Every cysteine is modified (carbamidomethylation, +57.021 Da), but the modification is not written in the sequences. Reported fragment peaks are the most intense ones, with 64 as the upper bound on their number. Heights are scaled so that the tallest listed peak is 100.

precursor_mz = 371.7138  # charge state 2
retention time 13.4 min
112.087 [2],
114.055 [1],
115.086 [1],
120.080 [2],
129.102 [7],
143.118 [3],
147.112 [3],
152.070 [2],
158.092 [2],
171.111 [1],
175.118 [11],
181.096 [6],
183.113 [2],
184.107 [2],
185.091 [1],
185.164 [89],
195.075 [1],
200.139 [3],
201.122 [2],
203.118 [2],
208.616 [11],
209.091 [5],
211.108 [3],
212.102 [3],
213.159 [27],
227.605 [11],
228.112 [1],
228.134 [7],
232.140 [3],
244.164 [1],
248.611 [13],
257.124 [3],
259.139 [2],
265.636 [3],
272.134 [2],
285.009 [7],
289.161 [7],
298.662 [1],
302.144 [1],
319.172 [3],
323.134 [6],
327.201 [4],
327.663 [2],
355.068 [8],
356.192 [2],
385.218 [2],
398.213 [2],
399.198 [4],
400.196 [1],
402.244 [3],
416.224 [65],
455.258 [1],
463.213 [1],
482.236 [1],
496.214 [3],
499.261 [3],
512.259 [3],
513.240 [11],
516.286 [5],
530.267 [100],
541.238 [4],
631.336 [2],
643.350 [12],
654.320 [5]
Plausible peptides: {"VINPSGR": "99%"}
Mods: none
Chemical formula: C31H55N11O10
Precursor error: -0.4 ppm
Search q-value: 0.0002
Source protein: Large ribosomal subunit protein uL15/eL18 domain-containing protein (AXG93_1864s1060, A0A176WPF5)
Residues: 186-192
Annotation: y1 at 175.118; y2 at 232.140; y3 at 319.172; y4 at 416.224; y4²⁺ at 208.616; y5 at 530.267; y5²⁺ at 265.636; y6 at 643.350; b2 at 213.159; b3 at 327.201; y1-NH3 at 158.092; y3-NH3 at 302.144; y4-H2O at 398.213; y4-NH3 at 399.198; y5-H2O at 512.259; y5-NH3 at 513.240; y5-NH3²⁺ at 257.124; a2 at 185.164; NP-CO internal at 184.107; PS internal at 185.091; IN-CO internal at 200.139; NP internal at 212.102; IN internal at 228.134; imm R-NH3 at 112.087

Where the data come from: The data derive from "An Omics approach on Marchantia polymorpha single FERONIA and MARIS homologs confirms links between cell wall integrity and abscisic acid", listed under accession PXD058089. The sample was prepared from Marchantia polymorpha. The peptides come from proteins digested with trypsin. Precursors were fragmented using HCD; instrument: Q Exactive Plus.